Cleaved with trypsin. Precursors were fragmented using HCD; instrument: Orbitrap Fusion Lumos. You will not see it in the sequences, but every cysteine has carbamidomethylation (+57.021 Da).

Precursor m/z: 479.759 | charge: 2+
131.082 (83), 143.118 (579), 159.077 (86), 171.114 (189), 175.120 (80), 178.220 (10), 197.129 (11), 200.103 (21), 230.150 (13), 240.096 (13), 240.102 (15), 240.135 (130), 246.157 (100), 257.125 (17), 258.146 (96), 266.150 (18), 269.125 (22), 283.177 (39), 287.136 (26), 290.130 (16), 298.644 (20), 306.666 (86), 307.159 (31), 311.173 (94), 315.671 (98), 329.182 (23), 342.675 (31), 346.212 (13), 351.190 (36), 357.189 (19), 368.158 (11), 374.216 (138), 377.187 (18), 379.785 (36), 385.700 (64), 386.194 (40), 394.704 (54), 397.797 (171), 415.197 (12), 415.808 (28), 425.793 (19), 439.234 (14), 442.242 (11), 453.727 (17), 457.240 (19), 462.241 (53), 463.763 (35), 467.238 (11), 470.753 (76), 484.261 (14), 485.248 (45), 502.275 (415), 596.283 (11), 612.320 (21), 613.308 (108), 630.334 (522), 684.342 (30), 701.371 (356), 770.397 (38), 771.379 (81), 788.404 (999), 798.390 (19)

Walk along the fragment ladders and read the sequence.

Since the precursor at m/z 479.759 has charge 2+, its neutral mass is 957.503 Da.

y ions in order from the C-terminus, measured from water plus a proton (19.018):
y1 175.120: +156.102 = R
y2 246.157: +71.037 = A
y3 374.216: +128.059 = Q
y4 502.275: +128.059 = Q
y5 630.334: +128.059 = Q
y6 701.371: +71.037 = A
y7 788.404: +87.033 = S
From the last y ion to the intact peptide (MH+): 170.11 = tentatively A + V, or G + L/I, order unknown

Beginning at a proton (1.007), read the b ions from the N-terminus:
b2 171.114: +170.107 = tentatively A + V, or G + L/I, order unknown
b3 258.146: +87.032 = S
b4 329.182: +71.036 = A
b5 457.240: +128.058 = Q

So far the sequence reads [170.107]SAQQQAR, with masses in place of the unread parts.

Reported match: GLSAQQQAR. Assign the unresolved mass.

170.107 = GL (calculated 170.106)
Its calculated mass is 957.499 Da, and the precursor gives 957.503.

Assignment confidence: 0.99
Fragment matches: 131.082 (internal SA-CO) | 143.118 (a2) | 159.077 (internal SA) | 171.114 (b2) | 175.120 (y1) | 200.103 (internal AQ) | 230.150 (a3) | 240.135 (b3-H2O) | 246.157 (y2) | 257.125 (internal QQ) | 258.146 (b3) | 269.125 (internal SAQ-H2O) | 287.136 (internal SAQ) | 307.159 (y5-NH3 2+) | 311.173 (b4-H2O) | 315.671 (y5 2+) | 329.182 (b4) | 342.675 (y6-NH3 2+) | 351.190 (y6 2+) | 357.189 (y3-NH3) | 374.216 (y3) | 385.700 (y7-H2O 2+) | 386.194 (y7-NH3 2+) | 394.704 (y7 2+) | 415.197 (internal SAQQ) | 439.234 (b5-H2O) | 442.242 (y8-H2O 2+) | 457.240 (b5) | 470.753 (precursor-H2O 2+) | 484.261 (y4-H2O) | 485.248 (y4-NH3) | 502.275 (y4) | 613.308 (y5-NH3) | 630.334 (y5) | 684.342 (y6-NH3) | 701.371 (y6) | 770.397 (y7-H2O) | 771.379 (y7-NH3) | 788.404 (y7)